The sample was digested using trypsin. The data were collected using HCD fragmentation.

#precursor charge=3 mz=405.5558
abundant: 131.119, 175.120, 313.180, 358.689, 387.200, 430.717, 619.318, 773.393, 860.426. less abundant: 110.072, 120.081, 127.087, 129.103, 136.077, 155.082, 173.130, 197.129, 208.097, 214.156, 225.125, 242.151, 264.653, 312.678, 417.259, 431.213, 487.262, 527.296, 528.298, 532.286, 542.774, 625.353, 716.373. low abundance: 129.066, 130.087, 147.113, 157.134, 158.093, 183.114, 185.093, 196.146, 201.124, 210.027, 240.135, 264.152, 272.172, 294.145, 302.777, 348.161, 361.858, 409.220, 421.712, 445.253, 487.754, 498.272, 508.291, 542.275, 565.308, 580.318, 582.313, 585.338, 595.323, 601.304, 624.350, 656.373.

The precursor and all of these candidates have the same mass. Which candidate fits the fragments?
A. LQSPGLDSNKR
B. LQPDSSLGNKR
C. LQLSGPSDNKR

C fits best.

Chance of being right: 99%
Labelled peaks: 175.120 -> y1; 417.259 -> y3; 532.286 -> y4; 619.318 -> y5; 716.373 -> y6; 358.689 -> y6^2+; 773.393 -> y7; 387.200 -> y7^2+; 860.426 -> y8; 430.717 -> y8^2+; 487.262 -> y9^2+; 242.151 -> b2; 158.093 -> y1-NH3; 601.304 -> y5-H2O; 421.712 -> y8-H2O^2+; 542.774 -> y10-NH3^2+; 225.125 -> b2-NH3; 214.156 -> a2; 127.087 -> internal GP-CO; 155.082 -> internal GP; 173.130 -> internal LS-CO; 183.114 -> internal LS-H2O; 185.093 -> internal PS; 201.124 -> internal LS